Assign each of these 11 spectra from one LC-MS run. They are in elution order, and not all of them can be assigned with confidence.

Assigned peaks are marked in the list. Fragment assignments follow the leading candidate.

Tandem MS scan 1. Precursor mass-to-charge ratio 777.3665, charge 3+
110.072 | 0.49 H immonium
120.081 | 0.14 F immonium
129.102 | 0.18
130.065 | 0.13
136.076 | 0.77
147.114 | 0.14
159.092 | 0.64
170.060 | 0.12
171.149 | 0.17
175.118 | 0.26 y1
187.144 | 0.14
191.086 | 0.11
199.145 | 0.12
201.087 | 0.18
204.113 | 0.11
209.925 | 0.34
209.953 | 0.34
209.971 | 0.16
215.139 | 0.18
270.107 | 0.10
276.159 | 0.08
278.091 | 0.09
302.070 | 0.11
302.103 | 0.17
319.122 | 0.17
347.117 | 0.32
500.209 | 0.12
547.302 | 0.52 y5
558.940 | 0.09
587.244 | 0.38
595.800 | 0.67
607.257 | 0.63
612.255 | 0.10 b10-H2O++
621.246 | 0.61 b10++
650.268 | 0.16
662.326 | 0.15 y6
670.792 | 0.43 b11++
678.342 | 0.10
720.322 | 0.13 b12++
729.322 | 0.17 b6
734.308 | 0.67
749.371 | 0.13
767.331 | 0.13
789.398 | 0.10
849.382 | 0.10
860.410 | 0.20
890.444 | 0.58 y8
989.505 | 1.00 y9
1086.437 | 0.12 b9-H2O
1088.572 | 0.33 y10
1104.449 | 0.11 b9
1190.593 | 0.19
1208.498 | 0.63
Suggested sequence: FDDTHLC(+57.02)NTHVVIDDAGMIR with an M+1 precursor [90%]

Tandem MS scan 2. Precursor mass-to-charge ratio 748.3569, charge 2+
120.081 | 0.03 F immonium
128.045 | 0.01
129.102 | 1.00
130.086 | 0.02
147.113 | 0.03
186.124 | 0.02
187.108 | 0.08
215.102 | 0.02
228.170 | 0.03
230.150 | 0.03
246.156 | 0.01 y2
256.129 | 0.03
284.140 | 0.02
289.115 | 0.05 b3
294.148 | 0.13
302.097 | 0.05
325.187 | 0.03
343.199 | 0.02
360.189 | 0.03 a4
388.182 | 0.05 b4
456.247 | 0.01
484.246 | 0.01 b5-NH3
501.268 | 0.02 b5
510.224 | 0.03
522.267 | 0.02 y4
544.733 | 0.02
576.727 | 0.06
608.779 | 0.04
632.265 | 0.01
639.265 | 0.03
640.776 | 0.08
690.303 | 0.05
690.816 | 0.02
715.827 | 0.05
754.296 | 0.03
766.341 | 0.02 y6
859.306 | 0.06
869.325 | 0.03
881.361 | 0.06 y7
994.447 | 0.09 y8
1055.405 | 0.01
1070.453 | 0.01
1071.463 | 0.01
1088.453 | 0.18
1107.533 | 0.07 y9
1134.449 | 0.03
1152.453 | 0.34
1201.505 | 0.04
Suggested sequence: SSNVLLDEDFEAR with an M+1 precursor [90%]

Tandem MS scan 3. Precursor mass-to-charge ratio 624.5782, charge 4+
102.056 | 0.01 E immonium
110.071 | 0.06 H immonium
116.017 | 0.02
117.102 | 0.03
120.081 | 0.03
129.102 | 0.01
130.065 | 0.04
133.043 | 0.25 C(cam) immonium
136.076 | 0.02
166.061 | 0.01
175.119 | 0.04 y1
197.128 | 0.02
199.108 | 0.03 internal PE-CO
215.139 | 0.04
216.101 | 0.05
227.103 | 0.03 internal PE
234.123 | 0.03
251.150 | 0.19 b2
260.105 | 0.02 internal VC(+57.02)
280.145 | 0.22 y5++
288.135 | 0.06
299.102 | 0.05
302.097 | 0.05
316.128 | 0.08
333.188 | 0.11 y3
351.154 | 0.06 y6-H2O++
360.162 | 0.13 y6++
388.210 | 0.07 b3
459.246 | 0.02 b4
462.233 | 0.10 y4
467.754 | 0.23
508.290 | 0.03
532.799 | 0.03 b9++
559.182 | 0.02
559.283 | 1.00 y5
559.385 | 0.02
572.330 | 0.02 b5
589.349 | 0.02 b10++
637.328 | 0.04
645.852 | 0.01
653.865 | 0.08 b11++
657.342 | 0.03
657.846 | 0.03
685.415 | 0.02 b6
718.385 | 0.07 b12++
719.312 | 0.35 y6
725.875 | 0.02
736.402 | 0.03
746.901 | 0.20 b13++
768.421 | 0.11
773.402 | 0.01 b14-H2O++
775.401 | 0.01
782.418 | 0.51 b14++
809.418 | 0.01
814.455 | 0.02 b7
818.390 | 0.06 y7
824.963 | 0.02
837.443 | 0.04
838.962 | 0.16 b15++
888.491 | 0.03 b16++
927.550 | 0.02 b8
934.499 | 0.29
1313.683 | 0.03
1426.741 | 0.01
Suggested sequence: LHHALLELHLEEGALVC(+57.02)PETGR with an M+1 precursor [99%]

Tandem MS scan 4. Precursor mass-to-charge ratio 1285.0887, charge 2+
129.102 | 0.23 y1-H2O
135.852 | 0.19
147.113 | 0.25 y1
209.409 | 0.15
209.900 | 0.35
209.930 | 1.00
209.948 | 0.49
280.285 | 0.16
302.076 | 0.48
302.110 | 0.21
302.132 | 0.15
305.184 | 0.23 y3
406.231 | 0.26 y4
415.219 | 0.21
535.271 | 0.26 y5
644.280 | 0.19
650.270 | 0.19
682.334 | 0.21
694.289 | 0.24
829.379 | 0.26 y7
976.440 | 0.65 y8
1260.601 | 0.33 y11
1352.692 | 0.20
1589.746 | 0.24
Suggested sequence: VTAEDAQTYAQENGLFFM(+15.99)ETSAK with an M+2 precursor [85%]

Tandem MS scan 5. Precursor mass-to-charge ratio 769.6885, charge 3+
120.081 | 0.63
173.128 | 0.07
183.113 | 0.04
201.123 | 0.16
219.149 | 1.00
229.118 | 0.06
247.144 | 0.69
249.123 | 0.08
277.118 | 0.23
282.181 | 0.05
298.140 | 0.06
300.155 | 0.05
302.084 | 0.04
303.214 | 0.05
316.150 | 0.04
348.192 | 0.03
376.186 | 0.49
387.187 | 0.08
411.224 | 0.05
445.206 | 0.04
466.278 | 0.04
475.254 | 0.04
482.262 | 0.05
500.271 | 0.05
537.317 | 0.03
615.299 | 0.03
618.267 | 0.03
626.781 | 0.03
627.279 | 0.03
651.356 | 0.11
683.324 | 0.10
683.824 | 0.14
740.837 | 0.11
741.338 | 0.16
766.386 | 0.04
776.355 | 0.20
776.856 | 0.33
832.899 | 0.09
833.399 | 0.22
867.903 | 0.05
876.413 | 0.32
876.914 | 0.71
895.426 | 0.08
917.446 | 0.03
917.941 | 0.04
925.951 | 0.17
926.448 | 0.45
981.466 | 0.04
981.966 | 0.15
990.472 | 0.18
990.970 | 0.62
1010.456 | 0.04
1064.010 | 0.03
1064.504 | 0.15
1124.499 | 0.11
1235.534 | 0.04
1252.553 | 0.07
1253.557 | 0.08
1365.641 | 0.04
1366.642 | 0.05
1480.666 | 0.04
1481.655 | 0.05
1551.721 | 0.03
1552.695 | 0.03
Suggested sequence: no confident match

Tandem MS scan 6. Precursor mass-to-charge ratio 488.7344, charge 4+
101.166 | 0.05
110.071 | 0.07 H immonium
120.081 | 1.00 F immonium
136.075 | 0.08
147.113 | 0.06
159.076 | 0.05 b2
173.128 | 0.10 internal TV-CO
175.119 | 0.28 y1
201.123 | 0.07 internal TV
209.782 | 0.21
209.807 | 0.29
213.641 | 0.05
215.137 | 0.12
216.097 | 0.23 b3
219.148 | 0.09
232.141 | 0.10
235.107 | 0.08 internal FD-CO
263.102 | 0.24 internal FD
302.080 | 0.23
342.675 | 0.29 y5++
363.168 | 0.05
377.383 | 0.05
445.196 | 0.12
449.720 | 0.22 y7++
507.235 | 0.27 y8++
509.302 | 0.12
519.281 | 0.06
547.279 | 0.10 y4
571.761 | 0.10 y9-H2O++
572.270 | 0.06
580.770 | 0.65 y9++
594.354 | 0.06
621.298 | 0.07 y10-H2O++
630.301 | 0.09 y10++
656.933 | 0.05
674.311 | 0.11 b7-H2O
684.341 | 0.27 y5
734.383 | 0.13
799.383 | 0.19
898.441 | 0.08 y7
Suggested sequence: TGGLFDTVFDVDHDKER with an M+1 precursor [99%]

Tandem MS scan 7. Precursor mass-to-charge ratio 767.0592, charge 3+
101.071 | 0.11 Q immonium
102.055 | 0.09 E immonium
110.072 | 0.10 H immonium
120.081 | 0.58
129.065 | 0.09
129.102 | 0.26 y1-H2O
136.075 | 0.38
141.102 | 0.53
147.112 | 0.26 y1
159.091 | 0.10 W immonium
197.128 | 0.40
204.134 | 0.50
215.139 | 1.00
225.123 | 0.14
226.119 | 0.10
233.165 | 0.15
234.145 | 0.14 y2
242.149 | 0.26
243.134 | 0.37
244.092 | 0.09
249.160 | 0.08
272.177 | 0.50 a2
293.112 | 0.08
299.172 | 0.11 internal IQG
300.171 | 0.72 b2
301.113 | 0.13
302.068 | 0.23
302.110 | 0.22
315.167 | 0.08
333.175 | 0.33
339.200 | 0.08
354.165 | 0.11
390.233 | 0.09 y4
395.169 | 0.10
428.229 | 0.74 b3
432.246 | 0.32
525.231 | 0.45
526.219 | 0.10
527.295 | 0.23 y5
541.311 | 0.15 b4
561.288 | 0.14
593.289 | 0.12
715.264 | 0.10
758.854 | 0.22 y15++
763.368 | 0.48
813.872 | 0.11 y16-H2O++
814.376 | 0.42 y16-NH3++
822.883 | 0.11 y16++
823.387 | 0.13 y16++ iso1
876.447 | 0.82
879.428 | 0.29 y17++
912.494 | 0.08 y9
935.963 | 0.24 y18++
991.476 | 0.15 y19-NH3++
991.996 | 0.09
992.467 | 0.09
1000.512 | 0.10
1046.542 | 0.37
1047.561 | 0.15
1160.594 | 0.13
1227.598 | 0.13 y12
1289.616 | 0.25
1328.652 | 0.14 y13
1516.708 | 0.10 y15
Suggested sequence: LWQLIQGMTGEESAVQHGVSK with an M+1 precursor [99%]

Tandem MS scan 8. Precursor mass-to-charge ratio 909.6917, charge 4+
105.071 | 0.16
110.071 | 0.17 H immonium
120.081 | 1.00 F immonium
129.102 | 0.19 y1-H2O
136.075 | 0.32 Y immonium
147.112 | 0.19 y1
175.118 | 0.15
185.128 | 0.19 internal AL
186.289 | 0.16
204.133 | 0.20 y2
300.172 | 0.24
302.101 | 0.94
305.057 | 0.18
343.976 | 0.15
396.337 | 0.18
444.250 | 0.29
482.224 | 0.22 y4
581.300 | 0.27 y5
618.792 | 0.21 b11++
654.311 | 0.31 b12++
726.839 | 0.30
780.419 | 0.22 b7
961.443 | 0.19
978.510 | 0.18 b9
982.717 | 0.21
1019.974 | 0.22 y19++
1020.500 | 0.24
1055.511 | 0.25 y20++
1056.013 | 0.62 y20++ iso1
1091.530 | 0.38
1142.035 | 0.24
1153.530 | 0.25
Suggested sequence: TSLPHMLPTEEAFAAGC(+57.02)SALGIDNKDEVVVYDGK with an M+1 precursor [85%]

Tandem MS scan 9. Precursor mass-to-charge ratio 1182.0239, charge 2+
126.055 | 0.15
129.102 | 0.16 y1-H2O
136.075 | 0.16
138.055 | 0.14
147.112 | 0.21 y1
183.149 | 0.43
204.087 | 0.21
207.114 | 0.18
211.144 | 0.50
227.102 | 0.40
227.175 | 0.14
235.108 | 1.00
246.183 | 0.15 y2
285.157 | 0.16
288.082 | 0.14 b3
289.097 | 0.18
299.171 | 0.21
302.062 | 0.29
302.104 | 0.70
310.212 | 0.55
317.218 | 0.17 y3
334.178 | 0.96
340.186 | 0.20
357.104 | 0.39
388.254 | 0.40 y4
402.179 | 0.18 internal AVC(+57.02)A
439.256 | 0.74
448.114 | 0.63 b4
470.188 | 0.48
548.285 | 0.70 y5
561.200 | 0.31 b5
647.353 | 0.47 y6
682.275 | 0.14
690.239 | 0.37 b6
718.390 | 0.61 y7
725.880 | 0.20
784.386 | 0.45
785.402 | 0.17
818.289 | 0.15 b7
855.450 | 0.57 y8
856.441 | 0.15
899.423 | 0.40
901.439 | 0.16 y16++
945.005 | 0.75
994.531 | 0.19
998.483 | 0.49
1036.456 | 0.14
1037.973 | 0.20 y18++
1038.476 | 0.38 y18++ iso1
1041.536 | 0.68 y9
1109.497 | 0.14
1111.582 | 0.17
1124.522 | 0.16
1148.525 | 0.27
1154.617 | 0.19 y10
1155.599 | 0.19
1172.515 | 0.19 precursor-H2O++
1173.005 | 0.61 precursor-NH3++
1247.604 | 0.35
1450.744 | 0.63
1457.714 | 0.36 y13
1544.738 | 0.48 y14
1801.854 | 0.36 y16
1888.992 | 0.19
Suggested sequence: DGDC(+57.02)IEQSSTDIWHAVC(+57.02)AAVK with an M+1 precursor [99%]

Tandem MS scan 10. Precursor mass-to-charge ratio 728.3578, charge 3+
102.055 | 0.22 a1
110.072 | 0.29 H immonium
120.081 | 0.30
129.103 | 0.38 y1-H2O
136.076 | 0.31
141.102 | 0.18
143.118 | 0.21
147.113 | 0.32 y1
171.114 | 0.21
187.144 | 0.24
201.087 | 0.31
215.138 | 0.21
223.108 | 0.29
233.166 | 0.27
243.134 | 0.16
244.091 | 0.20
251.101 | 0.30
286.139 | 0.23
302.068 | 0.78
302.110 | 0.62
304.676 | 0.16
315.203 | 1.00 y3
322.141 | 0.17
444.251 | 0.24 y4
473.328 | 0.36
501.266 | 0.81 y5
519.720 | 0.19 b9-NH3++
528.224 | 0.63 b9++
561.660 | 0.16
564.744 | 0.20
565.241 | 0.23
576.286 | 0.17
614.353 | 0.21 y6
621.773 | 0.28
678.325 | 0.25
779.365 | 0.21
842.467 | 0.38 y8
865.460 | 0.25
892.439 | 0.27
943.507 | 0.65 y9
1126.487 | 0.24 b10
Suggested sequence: EDVHM(+15.99)NIEAALTDLIGEPAK with an M+1 precursor [85%]

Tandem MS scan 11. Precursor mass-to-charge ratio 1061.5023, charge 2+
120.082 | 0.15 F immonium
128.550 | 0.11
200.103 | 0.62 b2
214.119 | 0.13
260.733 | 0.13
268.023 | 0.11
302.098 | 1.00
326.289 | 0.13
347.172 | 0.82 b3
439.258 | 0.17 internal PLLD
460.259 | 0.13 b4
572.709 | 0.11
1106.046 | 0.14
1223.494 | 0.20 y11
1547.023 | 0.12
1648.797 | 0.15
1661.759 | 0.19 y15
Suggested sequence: AQFLPLLDPDLM(+15.99)DGASDMR with an M+1 precursor [35%] or AQFLPLLDPDLMDGASDM(+15.99)R with an M+1 precursor [20%]
Same sequence; the site is what is uncertain.

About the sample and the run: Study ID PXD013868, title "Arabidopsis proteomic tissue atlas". Sample origin: Arabidopsis thaliana. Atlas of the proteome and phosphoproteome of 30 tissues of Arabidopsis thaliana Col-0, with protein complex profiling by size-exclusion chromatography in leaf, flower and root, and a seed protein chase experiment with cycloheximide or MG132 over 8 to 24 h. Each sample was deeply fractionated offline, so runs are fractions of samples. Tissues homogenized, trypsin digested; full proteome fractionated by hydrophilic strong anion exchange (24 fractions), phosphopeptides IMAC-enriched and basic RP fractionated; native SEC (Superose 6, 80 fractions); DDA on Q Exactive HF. Proteins were digested with trypsin. Acquired on Q Exactive HF with HCD.